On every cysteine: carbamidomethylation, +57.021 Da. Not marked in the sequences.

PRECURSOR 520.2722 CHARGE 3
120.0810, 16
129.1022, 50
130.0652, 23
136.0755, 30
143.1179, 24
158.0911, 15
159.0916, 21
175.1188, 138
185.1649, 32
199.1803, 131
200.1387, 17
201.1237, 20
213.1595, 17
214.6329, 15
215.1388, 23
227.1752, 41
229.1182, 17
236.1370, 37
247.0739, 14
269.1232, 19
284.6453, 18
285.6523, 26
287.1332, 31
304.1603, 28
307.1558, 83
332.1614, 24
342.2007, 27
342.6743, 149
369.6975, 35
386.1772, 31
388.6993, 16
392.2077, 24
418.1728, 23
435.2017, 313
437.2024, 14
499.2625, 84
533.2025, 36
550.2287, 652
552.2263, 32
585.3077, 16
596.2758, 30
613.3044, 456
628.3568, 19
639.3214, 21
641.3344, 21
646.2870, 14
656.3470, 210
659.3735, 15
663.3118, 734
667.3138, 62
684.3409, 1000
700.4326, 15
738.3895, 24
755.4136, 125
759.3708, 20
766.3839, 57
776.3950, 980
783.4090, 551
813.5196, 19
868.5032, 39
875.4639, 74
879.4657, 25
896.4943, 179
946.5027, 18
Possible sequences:
  [Carbamyl]-ARDINAVLIDMER (likely)
Annotated peaks:
684.3409: b6
776.3950: y6
663.3118: y5
550.2287: y4
783.4090: b7
613.3044: b5
435.2017: y3
656.3470: a6
896.4943: b8
342.6743: b6 2+
175.1188: y1
199.1803: LI-CO internal
755.4136: a7
499.2625: b4
307.1558: b5 2+
875.4639: y7
667.3138: b6-NH3
766.3839: b7-NH3
227.1752: LI internal
868.5032: a8
533.2025: y4-NH3
185.1649: VL-CO internal
386.1772: b3
287.1332: y2-NH3
596.2758: b5-NH3
304.1603: y2
342.2007: LID internal
879.4657: b8-NH3
332.1614: y5 2+
392.2077: b7 2+
418.1728: y3-NH3
759.3708: y6-NH3
201.1237: DI-CO internal
946.5027: y8
213.1595: VL internal
229.1182: DI internal
388.6993: y6 2+
585.3077: a5
158.0911: y1-NH3
247.0739: DM internal
646.2870: y5-NH3

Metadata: The sample was sourced from Homo sapiens. The sample: strain: HEK-293T; material: cells. Proteins were digested with trypsin. The spectra come from Q Exactive, and fragmentation was by HCD.